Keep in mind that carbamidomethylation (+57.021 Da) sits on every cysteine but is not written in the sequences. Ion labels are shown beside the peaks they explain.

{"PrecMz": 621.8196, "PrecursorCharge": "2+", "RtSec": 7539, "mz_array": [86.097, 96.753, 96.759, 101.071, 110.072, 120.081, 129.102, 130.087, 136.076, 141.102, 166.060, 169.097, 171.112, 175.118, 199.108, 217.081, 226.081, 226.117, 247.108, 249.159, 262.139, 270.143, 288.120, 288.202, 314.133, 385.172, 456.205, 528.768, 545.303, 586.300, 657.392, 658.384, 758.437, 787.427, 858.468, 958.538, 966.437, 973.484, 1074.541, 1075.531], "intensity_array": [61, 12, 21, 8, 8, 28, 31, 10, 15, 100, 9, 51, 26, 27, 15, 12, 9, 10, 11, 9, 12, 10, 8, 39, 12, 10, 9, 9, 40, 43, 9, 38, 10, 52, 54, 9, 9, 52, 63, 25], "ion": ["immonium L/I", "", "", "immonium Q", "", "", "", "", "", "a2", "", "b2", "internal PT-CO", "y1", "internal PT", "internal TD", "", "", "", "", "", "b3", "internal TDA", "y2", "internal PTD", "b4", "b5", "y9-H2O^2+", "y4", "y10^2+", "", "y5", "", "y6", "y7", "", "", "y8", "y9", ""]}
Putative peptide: APTDAEIQELR
Estimated probability: 0.99
Other candidates: none in contention
Theoretical neutral mass: 1241.6252 Da
Error: -0.4 ppm
Backbone bonds with an ion: 9 of 10
Protein match: Peptidase M20 domain-containing protein 2 (TRIADDRAFT_19407, B3RLE5)
Precursor neutral mass: 1241.625 Da

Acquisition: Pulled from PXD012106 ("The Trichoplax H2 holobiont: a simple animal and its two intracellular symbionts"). This sample is of Trichoplax sp. H2 origin. Metaproteomics of whole Trichoplax H2 animals hosting two intracellular bacterial symbionts. Pooled samples of 10 or 30 individuals were analysed to characterise symbiont physiology. No experimental contrast between conditions is designed. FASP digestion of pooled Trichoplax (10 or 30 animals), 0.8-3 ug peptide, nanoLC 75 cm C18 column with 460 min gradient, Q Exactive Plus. Experimental condition: material: whole animals. Digested with trypsin. Precursor fragmentation: HCD.